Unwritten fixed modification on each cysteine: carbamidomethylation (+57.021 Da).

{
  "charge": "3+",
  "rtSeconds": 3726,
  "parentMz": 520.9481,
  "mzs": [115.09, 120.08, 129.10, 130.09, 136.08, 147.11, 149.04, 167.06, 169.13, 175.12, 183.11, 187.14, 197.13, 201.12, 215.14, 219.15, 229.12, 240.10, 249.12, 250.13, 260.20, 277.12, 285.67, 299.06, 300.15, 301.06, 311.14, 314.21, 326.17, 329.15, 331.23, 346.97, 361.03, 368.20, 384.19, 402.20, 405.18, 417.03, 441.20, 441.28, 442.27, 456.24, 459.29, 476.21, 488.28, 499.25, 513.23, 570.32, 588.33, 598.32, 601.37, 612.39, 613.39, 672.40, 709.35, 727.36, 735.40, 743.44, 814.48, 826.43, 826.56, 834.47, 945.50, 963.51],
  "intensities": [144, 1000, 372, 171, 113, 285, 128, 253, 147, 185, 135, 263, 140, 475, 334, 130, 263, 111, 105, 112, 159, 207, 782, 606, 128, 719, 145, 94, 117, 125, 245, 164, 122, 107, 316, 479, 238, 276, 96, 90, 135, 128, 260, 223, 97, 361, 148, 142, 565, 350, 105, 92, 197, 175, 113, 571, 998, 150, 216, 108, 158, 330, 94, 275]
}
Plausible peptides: {"TGKDPVEVFEQALK": "very strong"}
Modifications: none
Matched intensity: 66%
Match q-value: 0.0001
Precursor neutral mass: 1559.822 Da
Stretches of unproven order: T1-D4
Marked peaks:
* 120.08 = imm(F)
* 735.40 = y6
* 285.67 = y5-18^2
* 727.36 = b7
* 588.33 = y5
* 402.20 = b4
* 201.12 = VE-28 internal
* 129.10 = y1-18
* 499.25 = b5
* 598.32 = b6
* 834.47 = y7
* 384.19 = b4-18
* 147.11 = y1
* 963.51 = y8
* 229.12 = VE internal
* 459.29 = y4
* 331.23 = y3
* 405.18 = FEQ internal
* 476.21 = FEQA internal
* 277.12 = FE internal
* 130.09 = y1-17
* 260.20 = y2
* 169.13 = PV-28 internal
* 311.14 = EQA-18 internal
* 570.32 = y5-18
* 197.13 = PV internal
* 329.15 = EQA internal
* 326.17 = PVE internal
* 709.35 = b7-18
* 250.13 = b5^2
* 826.43 = b8
* 368.20 = y6^2
* 249.12 = FE-28 internal
* 441.20 = DPVE internal
* 314.21 = y3-17
* 945.50 = y8-18
* 441.28 = y4-18

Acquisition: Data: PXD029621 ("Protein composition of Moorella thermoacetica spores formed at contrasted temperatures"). Sampled organism(s): Moorella thermoacetica ATCC 39073. The sample: strain: ATCC 39073; material: spores; treatment: sporulation at 55 °C; medium: meat liver agar; extract: total spore protein extract. The protein sample was treated with trypsin for digestion. Instrument = Exactive Plus; fragmentation = HCD.